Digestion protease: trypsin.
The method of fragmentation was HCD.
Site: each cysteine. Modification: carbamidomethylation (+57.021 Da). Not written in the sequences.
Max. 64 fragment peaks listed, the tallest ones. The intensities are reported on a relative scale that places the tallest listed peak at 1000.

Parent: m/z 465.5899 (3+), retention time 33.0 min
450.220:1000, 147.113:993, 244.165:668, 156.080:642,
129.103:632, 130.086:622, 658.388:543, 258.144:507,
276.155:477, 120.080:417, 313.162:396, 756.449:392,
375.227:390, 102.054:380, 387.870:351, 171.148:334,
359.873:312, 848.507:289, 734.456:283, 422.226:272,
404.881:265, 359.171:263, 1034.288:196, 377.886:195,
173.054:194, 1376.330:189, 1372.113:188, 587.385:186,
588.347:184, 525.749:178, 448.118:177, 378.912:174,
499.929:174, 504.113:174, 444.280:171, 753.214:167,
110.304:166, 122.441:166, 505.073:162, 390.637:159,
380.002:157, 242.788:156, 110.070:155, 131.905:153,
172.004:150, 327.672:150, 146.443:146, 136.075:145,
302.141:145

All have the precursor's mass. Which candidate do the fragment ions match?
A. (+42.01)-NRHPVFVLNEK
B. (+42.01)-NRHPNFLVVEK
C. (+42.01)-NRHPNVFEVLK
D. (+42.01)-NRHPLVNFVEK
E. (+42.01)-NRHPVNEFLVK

B, (+42.01)-NRHPNFLVVEK. For the b and y ions, the match counts are 4 for A, 7 for B, 4 for C, 5 for D and 3 for E.

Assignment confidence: 0.99
Identified fragments:
mz,ion
102.054,imm. E
110.070,imm. H
120.080,imm. F
129.103,y1-H2O
130.086,y1-NH3
147.113,y1
258.144,y2-H2O
276.155,y2
313.162,b2
359.171,int. PNF
375.227,y3
422.226,a3
450.220,b3
587.385,y5
734.456,y6